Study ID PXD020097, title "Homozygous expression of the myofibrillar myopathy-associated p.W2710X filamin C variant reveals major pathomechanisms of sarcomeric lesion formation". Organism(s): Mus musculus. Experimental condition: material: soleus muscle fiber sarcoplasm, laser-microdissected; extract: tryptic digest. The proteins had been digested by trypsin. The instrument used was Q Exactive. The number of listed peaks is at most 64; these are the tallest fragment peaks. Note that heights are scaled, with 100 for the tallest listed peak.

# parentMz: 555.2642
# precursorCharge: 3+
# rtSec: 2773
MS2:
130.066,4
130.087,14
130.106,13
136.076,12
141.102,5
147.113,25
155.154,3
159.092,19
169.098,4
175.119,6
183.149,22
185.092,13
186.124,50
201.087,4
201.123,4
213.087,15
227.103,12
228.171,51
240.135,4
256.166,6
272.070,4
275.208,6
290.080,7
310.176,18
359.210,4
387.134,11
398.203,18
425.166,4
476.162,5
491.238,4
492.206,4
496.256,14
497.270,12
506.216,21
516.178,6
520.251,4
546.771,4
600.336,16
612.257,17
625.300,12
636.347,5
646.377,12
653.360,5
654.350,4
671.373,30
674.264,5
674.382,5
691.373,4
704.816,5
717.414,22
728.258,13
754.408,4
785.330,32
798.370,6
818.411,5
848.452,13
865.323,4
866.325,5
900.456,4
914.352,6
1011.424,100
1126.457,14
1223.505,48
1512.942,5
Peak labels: 147.113: y1 +K, 310.176: y2 +Y, 496.256: y3 +W, 625.300: y4 +E, 785.330: y5 +C(cam), 1011.424: y7 +PE, 506.216: y7^2, 1126.457: y8 +D, 1223.505: y9 +P, 612.257: y9^2, 704.816: y11^2 +GK, 256.166: b2 +(cam)-VV, 653.360: b6, 520.251: b9^2 +PEC(cam), 130.087: y1-17, 228.171: a2, 185.092: internal PD-28, 186.124: internal GK, 213.087: internal PD, 227.103: internal PE, 272.070: internal EC(cam)-18, 290.080: internal EC(cam), 387.134: internal PEC(cam), 398.203: internal GKPD, 476.162: internal C(cam)EW, 516.178: internal PEC(cam)E, 728.258: internal PDPEC(cam)E, 865.323: internal PEC(cam)EWY, 136.076: imm(Y), 159.092: imm(W), 866.325: internal PEC(cam)EWY+i
Hits:
- (cam)-VVGKPDPEC(cam)EWYK (leaning)
Observed mass: 1662.771 Da